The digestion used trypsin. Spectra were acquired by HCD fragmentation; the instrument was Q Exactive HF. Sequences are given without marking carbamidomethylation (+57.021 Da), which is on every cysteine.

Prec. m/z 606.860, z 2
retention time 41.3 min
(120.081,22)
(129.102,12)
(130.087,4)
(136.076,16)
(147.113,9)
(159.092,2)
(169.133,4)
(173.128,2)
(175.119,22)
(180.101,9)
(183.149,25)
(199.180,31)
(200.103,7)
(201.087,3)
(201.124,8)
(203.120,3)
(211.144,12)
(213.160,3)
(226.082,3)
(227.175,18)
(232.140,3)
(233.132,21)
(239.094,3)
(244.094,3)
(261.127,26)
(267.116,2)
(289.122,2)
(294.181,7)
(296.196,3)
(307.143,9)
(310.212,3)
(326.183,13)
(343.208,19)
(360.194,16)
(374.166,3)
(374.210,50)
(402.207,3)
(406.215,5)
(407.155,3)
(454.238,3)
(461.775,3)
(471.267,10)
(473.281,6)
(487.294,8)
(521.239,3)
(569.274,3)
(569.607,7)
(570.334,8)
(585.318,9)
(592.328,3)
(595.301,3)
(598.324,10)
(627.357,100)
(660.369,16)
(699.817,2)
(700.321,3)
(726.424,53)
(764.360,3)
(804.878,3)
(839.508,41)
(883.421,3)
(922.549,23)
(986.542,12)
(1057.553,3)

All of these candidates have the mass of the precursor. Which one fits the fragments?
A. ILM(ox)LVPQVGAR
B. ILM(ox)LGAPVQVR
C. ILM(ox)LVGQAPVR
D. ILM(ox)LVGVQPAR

D. Looking at matched b and y ions, we get 8 for A, 7 for B, 9 for C and 11 for D.

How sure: 99%
Peak identities:
y6+ 627.357
y7+ 726.424
b3+ 374.210
y8+ 839.508
a2+ 199.180
internal LM(ox) 261.127
y9-CH4SO+ 922.549
y1+ 175.119
internal LM(ox)-CO 233.132
y3+ 343.208
b2+ 227.175
internal M(ox)LV 360.194
y3-NH3+ 326.183
y9+ 986.542
y4+ 471.267
b4+ 487.294
y5+ 570.334
internal LM(ox)LV 473.281
y4-NH3+ 454.238
b3-CH4SO+ 310.212
internal LV 213.160